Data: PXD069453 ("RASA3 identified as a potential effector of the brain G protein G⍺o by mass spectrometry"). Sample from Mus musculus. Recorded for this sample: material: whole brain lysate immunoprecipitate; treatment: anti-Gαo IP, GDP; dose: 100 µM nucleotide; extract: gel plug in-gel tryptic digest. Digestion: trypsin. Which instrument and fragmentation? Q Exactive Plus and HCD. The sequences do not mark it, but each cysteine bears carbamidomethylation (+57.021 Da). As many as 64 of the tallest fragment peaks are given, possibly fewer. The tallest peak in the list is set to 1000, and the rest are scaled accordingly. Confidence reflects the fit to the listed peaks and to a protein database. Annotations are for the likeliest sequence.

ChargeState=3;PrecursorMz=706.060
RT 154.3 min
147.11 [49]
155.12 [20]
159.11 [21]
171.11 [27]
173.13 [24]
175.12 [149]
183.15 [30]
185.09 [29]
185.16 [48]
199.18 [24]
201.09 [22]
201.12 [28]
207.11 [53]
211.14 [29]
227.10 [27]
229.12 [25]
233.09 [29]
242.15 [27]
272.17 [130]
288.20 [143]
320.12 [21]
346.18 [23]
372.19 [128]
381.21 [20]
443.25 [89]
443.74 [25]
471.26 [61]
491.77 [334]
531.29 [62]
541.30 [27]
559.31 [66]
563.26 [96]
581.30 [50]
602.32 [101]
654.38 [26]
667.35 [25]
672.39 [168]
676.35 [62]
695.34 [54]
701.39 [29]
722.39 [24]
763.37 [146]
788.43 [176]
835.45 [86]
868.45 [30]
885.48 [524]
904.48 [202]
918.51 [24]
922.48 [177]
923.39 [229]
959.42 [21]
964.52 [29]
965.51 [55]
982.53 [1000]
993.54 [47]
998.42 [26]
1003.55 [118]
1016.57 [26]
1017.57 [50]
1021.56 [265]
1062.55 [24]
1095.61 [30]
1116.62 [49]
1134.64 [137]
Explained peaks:
175.12: y1
288.20: y2
531.29: y4
602.32: y5
701.39: y6
788.43: y7
885.48: y8
443.25: y8^2
982.53: y9
491.77: y9^2
1095.61: y10
559.31: b5
672.39: b6
835.45: b7
922.48: b8
1021.56: b9
1134.64: b10
868.45: y8-NH3
964.52: y9-H2O
965.51: y9-NH3
541.30: b5-H2O
654.38: b6-H2O
904.48: b8-H2O
1003.55: b9-H2O
1116.62: b10-H2O
171.11: int VA
183.15: int LP-CO
185.09: int PS
211.14: int LP
381.21: int PPSV
Best match: KTDTLLYSVLPPSVANELR
Est. probability: 99%
Chemical formula: C95H158N24O30; Monoisotopic mass: 2115.1576 Da; Cleavages seen: 13 of 18; From protein: Guanylate cyclase soluble subunit beta-1 (Gucy1b1, O54865); Position in protein: 389-407; Measured neutral mass: 2115.158 Da